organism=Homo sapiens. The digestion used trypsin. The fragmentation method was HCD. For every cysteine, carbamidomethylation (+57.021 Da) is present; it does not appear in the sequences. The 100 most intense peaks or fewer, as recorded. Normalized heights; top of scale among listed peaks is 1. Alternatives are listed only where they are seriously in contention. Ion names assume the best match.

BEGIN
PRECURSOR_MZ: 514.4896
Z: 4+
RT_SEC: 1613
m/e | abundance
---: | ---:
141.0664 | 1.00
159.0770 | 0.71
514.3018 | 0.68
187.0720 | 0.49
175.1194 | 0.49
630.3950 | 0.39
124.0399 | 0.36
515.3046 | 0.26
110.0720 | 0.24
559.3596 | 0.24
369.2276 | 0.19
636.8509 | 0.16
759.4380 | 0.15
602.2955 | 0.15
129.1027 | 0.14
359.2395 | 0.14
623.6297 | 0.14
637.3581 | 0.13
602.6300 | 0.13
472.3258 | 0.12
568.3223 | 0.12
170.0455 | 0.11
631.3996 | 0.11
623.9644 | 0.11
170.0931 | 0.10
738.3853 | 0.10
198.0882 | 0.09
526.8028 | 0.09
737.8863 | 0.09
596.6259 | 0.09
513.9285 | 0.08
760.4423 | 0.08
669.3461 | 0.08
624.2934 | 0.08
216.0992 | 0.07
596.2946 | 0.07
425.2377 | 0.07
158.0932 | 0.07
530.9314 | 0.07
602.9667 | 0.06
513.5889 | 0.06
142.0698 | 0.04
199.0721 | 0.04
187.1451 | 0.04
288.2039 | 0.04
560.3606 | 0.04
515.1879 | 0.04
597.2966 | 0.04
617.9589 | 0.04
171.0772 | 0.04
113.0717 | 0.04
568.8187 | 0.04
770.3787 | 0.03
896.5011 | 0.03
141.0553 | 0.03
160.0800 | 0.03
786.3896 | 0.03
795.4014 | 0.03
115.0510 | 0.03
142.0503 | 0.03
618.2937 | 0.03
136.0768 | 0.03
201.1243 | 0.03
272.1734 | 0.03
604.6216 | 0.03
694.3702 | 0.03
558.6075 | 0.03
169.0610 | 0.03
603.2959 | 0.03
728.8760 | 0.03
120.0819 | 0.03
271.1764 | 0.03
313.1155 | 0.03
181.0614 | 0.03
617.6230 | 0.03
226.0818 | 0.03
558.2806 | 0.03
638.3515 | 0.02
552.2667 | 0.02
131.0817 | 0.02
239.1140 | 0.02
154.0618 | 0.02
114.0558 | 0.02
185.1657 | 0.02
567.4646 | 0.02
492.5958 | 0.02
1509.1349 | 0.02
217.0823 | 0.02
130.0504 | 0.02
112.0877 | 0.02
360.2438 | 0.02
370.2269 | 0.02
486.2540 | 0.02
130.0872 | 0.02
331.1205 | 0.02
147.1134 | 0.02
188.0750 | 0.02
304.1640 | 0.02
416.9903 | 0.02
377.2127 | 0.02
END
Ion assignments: [(175.1194, "y1 +R"), (288.2039, "y2 +I"), (359.2395, "y3 +A"), (472.3258, "y4 +L"), (559.3596, "y5 +S"), (630.3950, "y6 +A"), (759.4380, "y7 +E"), (896.5011, "y8 +H"), (526.8028, "y9++ +R"), (604.6216, "y16+++"), (623.6297, "y17+++ +G"), (187.0720, "b2 +GE"), (158.0932, "y1-NH3"), (271.1764, "y2-NH3"), (169.0610, "b2-H2O"), (226.0818, "b3-H2O"), (159.0770, "a2"), (216.0992, "a3"), (115.0510, "int. GG"), (199.0721, "int. TD-H2O"), (201.1243, "int. SL"), (217.0823, "int. TD"), (110.0720, "immonium H"), (112.0877, "immonium R-NH3"), (160.0800, "a2 M+1"), (188.0750, "b2 M+1"), (360.2438, "y3 M+1"), (560.3606, "y5 M+1"), (623.9644, "y17+++ M+1"), (624.2934, "y17+++ M+2"), (631.3996, "y6 M+1"), (760.4423, "y7 M+1")]
Call: GEGGTDSDHM(+15.99)RHEASLAIR
Probability: 0.99
Modifications: oxidation on M10
Calculated monoisotopic mass: 2053.9236 Da
Mass error: +2.8 ppm
Protein: Tubby-related protein 2 (TULP2, O00295)
Measured neutral mass: 2053.929 Da
Residues whose order the peaks leave open: G1-E2, G4-M10